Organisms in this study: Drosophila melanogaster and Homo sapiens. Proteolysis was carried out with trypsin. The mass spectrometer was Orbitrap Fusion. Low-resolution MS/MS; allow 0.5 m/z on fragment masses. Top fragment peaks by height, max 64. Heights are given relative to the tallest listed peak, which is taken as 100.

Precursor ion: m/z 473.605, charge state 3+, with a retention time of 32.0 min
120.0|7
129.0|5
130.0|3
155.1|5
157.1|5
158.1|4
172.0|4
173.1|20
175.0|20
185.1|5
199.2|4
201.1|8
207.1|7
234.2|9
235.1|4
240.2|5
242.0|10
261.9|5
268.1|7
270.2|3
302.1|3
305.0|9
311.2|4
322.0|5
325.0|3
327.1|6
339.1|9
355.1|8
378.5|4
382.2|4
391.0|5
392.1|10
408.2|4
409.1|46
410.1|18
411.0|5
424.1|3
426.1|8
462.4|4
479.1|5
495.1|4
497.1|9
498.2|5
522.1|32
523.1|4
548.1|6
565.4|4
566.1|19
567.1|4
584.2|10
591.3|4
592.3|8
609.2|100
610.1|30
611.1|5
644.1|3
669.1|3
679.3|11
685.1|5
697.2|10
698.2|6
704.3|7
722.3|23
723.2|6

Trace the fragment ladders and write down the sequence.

A precursor at m/z 473.605 with charge 3+ means a neutral mass of 1417.793 Da.

Stepping through the y ions from the C-terminus, beginning from water plus a proton (19.018):
y1 175.0: +156.0 = R
y2 322.0: +147.0 = F
y3 409.1: +87.1 = S
y4 522.1: +113.0 = L/I
y5 609.2: +87.1 = S
y6 722.3: +113.1 = L/I
The whole peptide (MH+) lies 696.5 above the last y ion, matching an unread stretch

The b series is read from the N-terminus and starts from a proton (1.007):
b 242.0: +241.0 = possibly K/Q + L/I (order not shown)
b 355.1: +113.1 = L/I
b 426.1: +71.0 = A
b 584.2: +158.1 = possibly A + S, or G + T (order not shown)
b 697.2: +113.0 = L/I

These singly charged ions give only part of the sequence: <gap 241.0>LA<gap 158.1>LLSLSFR. L stands for leucine or isoleucine, which have the same mass.

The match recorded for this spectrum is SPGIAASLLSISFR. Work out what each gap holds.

The gap of 241.0 is SPG, calculated 241.106.
The gap of 158.1 is AS, calculated 158.069.
The peptide's calculated mass is 1417.793 Da.

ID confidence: 0.99
Assigned peaks: 120.0 imm F; 175.0 y1+; 242.0 b3+; 305.0 y2-NH3+ or y5++; 322.0 y2+; 355.1 b4+; 392.1 y3-NH3+; 409.1 y3+; 410.1 y3+ iso1; 426.1 b5+; 479.1 b6-H2O+; 497.1 b6+ or y9++; 522.1 y4+; 523.1 y4+ iso1; 584.2 b7+; 591.3 y5-H2O+; 592.3 y5-NH3+; 609.2 y5+; 610.1 y5+ iso1; 679.3 b8-H2O+; 697.2 b8+; 698.2 b8+ iso1; 704.3 y6-H2O+; 722.3 y6+; 723.2 y6+ iso1